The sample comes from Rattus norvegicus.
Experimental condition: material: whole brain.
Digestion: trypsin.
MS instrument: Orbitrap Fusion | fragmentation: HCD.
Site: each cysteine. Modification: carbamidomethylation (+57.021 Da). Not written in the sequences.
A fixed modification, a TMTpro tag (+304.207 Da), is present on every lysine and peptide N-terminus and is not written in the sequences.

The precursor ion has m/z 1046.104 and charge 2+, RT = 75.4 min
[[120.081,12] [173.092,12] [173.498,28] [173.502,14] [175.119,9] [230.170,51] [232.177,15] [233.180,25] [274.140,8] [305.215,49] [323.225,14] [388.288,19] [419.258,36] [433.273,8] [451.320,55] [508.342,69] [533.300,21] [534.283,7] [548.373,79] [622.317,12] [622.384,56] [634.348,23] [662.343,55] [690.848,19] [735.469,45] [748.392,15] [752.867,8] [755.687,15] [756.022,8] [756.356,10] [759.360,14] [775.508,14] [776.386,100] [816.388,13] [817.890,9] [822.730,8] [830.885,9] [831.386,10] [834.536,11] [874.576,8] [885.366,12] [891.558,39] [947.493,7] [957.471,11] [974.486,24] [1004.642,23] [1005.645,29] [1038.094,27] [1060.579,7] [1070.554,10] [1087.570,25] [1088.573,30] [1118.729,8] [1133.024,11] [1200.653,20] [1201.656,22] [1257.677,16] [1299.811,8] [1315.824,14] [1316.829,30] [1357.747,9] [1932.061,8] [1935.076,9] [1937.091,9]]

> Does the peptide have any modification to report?
No, none.

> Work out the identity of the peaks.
{"451.320": "y1 +K", "508.342": "y2 +G", "622.384": "y3 +N", "735.469": "y4 +L", "834.536": "y5 +V", "891.558": "y6 +G", "1004.642": "y7 +L", "1315.824": "y10 +PTL", "419.258": "b1 +N", "533.300": "b2 +N", "662.343": "b3 +E", "776.386": "b4 +N", "974.486": "b6 +PT", "1087.570": "b7 +L", "1200.653": "b8 +L", "1257.677": "b9 +G", "759.360": "b4-17", "634.348": "a3", "748.392": "a4", "305.215": "cleaved tag", "1005.645": "y7 M+1", "1088.573": "b7 M+1", "1201.656": "b8 M+1"}

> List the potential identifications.
NNENPTLLGVLNGK - almost certain

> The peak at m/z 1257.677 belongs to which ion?
m/z 1257.677 is labelled b9, which refers to the first 9 residues (NNENPTLLG), charge 1+.

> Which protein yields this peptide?
1-acyl-sn-glycerol-3-phosphate acyltransferase delta (Agpat4, Q924S1), residues 234 to 247.

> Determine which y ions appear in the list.
y1, y2, y3, y4, y5, y6, y7 and y10.

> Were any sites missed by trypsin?
Missed cleavages: none.